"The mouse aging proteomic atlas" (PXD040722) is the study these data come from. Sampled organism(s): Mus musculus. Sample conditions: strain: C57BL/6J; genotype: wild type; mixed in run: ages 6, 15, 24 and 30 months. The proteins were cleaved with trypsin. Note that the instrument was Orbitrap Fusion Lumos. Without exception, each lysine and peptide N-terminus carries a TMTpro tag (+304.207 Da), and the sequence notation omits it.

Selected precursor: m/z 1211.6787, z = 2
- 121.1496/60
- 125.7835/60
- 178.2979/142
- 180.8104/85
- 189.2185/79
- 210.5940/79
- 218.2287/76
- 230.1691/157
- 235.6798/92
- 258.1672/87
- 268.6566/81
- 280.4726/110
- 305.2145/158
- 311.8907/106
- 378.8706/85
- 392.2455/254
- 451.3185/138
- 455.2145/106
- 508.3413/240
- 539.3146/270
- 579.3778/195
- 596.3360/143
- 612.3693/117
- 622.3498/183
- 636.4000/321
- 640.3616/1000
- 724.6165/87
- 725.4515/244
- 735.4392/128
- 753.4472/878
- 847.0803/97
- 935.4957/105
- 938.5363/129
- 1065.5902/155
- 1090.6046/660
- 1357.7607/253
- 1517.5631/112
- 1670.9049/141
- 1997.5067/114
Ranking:
1) SFTIPSQPGIPEEVGAGK, 0.99
Mods: only the fixed ones
Chemical formula: C97[13C]14H178N22[15N]4O33
Theoretical neutral mass: 2421.3401 Da
Error: +1.1 ppm
Matched intensity: 70%
Cleavage: one end was not made by the enzyme
Fragment assignments:
  451.3185 y(1) +K
  508.3413 y(2) +G
  579.3778 y(3) +A
  636.4000 y(4) +G
  1090.6046 y(8)
  1357.7607 y(11) +PGI
  392.2455 b(1) +S
  539.3146 b(2) +F
  640.3616 b(3) +T
  753.4472 b(4) +I
  1065.5902 b(7) +PSQ
  622.3498 b(3)-H2O
  735.4392 b(4)-H2O
  612.3693 a(3)
  725.4515 a(4)
  455.2145 PEEV internal
  305.2145 intact tag